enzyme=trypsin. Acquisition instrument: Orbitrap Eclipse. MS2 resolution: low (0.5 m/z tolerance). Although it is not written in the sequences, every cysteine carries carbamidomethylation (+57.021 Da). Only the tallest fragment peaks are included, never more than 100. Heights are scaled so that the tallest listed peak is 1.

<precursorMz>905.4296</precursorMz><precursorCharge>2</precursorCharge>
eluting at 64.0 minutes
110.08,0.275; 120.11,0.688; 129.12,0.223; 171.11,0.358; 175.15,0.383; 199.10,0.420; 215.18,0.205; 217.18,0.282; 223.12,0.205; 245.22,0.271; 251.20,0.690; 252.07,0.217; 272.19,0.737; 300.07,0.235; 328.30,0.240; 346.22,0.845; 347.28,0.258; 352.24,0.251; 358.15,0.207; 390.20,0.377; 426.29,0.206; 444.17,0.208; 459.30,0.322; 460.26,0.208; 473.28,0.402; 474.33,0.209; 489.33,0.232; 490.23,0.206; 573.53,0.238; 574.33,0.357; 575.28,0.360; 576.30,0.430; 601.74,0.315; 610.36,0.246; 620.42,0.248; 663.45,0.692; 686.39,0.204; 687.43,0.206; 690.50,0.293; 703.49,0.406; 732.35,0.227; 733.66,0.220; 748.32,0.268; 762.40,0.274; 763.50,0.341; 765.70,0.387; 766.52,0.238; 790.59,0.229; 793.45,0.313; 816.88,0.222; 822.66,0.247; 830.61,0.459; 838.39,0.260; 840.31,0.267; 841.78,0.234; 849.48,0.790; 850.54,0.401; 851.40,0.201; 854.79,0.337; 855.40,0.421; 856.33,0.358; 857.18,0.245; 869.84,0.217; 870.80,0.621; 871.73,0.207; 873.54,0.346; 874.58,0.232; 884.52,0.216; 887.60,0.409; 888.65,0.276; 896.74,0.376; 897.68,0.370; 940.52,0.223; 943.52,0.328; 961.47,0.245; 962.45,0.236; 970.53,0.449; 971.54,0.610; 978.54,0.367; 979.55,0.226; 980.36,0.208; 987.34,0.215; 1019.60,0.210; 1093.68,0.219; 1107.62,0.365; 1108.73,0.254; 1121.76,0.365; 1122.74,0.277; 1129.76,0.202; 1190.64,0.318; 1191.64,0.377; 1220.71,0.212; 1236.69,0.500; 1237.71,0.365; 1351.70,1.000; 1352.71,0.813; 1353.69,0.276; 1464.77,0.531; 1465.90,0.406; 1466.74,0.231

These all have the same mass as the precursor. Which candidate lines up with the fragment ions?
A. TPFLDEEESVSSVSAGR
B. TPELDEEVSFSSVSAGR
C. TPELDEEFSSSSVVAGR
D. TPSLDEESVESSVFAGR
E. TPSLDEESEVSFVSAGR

A fits best.

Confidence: 0.99
Fragment ions:
y13	1351.70
b3	346.22
y13+i	1352.71
y9	849.48
y7	663.45
imm(F)	120.11
y14	1464.77
y12	1236.69
y6	576.30
y16(2+)	855.40
b2	199.10
b6	703.49
y14+i	1465.90
y9+i	850.54
y1	175.15
y4	390.20
p-H2O(2+)	896.74
y10	978.54
y12+i	1237.71
y11	1107.62
a2	171.11
b5	574.33
b4	459.30
y8	762.40
y11+i	1108.73
b8	961.47
b3-H2O	328.30
y5	489.33
y10+i	979.55
y2-NH3	215.18